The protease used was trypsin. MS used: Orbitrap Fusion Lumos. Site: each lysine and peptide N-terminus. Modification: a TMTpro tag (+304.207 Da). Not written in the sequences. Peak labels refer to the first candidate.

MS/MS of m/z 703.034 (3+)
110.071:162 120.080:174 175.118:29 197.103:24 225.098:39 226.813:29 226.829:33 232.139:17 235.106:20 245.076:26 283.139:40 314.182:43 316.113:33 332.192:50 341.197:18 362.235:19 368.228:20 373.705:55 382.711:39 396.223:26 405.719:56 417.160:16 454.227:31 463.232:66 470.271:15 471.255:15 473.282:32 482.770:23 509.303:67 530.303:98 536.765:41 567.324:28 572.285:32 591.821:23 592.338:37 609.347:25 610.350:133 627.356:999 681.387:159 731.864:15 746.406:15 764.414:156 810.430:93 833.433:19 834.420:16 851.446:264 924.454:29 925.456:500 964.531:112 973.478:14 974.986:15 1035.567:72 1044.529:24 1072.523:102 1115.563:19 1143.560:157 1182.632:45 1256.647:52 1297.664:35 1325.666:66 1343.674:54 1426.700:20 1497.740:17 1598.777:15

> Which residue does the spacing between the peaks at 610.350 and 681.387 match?
The peaks are 71.037 apart, matching alanine (A) with residue mass 71.037.

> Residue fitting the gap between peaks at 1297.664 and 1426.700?
Observed difference: 129.036. Matching residue: glutamate (E). Residue mass: 129.043.

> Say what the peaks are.
175.118 (y1+) | 232.139 (y2+) | 473.282 (y5+) | 530.303 (y6+) | 627.356 (y7+) | 314.182 (y7++) | 764.414 (y8+) | 382.711 (y8++) | 851.446 (y9+) | 964.531 (y10+) | 482.770 (y10++) | 1035.567 (y11+) | 1182.632 (y12+) | 591.821 (y12++) | 1297.664 (y13+) | 1426.700 (y14+) | 1497.740 (y15+) | 1598.777 (y16+) | 362.235 (b1+) | 509.303 (b2+) | 610.350 (b3+) | 681.387 (b4+) | 810.430 (b5+) | 925.456 (b6+) | 1072.523 (b7+) | 1143.560 (b8+) | 1256.647 (b9+) | 1343.674 (b10+) | 833.433 (y9-H2O+) | 834.420 (y9-NH3+) | 592.338 (b3-H2O+) | 1325.666 (b10-H2O+) | 731.864 (b11-H2O++) | 1044.529 (a7+) | 1115.563 (a8+) | 197.103 (int. SH-CO) | 225.098 (int. SH) | 245.076 (int. ED) | 283.139 (int. PGGA) | 316.113 (int. AED) | 396.223 (int. PGGAL) | 417.160 (int. TAED) | 110.071 (H immonium) | 120.080 (F immonium)

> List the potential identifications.
GFTAEDFALSHPGGALGR
Confidence: 0.99

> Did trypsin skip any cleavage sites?
None.

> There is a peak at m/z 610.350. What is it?
Peak m/z 610.350 -> b3+: the first 3 residues (GFT), charge 1+.

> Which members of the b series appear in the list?
b1, b2, b3, b4, b5, b6, b7, b8, b9 and b10.

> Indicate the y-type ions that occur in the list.
y1, y2, y5, y6, y7, y8, y9, y10, y11, y12, y13, y14, y15 and y16.